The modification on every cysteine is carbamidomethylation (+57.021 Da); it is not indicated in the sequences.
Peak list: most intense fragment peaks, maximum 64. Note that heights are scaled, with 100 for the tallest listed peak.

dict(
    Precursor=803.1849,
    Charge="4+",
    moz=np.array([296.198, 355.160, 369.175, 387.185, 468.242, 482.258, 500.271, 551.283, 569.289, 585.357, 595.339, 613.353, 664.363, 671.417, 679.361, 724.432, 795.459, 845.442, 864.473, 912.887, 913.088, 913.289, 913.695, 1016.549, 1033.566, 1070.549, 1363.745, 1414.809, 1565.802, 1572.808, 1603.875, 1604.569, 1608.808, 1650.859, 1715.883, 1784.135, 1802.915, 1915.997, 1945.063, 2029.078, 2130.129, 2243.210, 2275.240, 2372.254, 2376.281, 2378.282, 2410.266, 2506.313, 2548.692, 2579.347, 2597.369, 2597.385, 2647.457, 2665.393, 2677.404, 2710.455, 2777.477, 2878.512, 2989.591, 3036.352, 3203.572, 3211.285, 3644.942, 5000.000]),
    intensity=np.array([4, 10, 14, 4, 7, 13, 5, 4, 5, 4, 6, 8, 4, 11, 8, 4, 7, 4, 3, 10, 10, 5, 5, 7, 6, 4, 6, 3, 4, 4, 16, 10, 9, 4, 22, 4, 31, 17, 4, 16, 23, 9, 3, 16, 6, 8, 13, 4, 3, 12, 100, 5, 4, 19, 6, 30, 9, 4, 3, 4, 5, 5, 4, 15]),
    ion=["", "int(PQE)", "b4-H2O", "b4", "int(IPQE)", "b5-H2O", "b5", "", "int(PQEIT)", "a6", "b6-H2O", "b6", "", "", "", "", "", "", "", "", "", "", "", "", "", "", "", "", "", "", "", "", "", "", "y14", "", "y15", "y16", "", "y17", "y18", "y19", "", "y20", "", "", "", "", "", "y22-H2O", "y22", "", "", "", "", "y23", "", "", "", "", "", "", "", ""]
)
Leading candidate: GELSIIPQEITLLSPCLHM(ox)LPHLHFGLK (0.90)
PTMs: oxidation on M19
Monoisotopic mass: 3208.7141 Da
Matched intensity: 56%
Bond coverage: 10 of 27
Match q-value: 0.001
Protein match: Lysine--tRNA ligase (Kars1, Q99MN1)
Species: Mus musculus
Measured neutral mass: 3208.710 Da
Order not shown by the fragments: G1-S4, P7-Q8, P15-K28

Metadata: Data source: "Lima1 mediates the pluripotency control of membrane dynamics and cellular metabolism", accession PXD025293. Species sampled: Mus musculus. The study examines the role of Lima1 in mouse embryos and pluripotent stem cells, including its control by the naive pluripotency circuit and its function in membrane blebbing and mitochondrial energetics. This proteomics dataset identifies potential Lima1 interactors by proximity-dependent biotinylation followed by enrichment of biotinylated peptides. Enzyme used for proteolysis: trypsin. Acquisition was done on timsTOF Pro. Multiply charged fragments may be listed at their singly charged m/z, since the data were charge-deconvoluted.